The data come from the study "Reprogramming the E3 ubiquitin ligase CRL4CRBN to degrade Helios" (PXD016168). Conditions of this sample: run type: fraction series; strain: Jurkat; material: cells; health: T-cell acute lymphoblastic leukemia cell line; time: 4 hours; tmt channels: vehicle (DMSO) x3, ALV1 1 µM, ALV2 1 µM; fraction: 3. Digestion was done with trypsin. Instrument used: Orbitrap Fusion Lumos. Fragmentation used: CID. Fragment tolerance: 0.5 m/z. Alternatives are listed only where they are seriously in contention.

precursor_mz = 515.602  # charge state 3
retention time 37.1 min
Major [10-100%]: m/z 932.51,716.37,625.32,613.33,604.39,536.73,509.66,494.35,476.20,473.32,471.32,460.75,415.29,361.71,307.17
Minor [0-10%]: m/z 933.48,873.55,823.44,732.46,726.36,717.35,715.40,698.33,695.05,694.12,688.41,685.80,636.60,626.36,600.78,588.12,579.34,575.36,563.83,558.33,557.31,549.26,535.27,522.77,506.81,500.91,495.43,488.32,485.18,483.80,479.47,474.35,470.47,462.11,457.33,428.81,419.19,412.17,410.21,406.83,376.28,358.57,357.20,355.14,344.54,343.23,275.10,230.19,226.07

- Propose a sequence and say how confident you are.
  {"[+229.1629]-MTYPPLHGPM[+15.9949]R": "very strong, 99%"}

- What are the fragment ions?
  {"419.19": "y3", "476.20": "y4", "613.33": "y5", "307.17": "y5²⁺", "726.36": "y6", "823.44": "y7", "460.75": "y8²⁺", "625.32": "b3", "410.21": "b5²⁺", "932.51": "b6", "535.27": "b7²⁺", "563.83": "b8²⁺", "685.80": "b10²⁺", "509.66": "parent-H2O³⁺", "626.36": "b3 M+1", "933.48": "b6 M+1"}